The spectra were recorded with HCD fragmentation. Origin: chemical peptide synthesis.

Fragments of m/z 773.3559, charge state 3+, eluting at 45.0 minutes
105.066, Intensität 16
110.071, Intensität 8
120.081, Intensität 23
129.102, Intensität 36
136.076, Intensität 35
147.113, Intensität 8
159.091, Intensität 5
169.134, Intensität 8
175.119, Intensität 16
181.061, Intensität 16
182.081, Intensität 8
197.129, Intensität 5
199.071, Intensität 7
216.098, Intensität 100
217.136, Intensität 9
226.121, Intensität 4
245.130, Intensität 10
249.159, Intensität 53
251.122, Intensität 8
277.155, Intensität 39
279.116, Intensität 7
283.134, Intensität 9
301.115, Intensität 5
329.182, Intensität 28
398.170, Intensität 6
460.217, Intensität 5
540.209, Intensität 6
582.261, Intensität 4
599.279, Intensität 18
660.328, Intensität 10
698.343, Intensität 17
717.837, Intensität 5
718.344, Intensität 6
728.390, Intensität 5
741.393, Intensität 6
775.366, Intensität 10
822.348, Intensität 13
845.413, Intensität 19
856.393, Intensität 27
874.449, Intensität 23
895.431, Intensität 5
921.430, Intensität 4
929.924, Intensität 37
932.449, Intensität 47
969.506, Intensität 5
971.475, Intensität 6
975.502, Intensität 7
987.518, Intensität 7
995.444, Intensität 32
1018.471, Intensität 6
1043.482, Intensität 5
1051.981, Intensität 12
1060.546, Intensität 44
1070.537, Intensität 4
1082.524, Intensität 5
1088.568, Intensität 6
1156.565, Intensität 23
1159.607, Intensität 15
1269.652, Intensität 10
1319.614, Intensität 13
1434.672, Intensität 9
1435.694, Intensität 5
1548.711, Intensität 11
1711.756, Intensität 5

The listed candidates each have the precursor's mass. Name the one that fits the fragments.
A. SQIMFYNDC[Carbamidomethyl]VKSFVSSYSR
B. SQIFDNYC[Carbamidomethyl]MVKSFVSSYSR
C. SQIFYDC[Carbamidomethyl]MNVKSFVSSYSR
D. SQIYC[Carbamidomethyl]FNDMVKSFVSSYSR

(A)
How many b and y ions match? 19 for A, 11 for B, 11 for C and 11 for D.

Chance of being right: 0.99
Fragment annotation:
175.119 → y1 +R
599.279 → y5
698.343 → y6 +V
845.413 → y7 +F
932.449 → y8 +S
1060.546 → y9 +K
1159.607 → y10 +V
660.328 → y11(2+) +C[Carbamidomethyl]
1434.672 → y12 +D
717.837 → y12(2+)
1548.711 → y13 +N
1711.756 → y14 +Y
856.393 → y14(2+)
929.924 → y15(2+) +F
995.444 → y16(2+) +M
1051.981 → y17(2+) +I
216.098 → b2 +SQ
329.182 → b3 +I
460.217 → b4 +M
1043.482 → y17-NH3(2+)
199.071 → b2-NH3
217.136 → internal IM-CO
245.130 → internal IM
251.122 → internal MF-CO
279.116 → internal MF
540.209 → internal FYND
120.081 → imm F
136.076 → imm Y
718.344 → y12(2+) M+1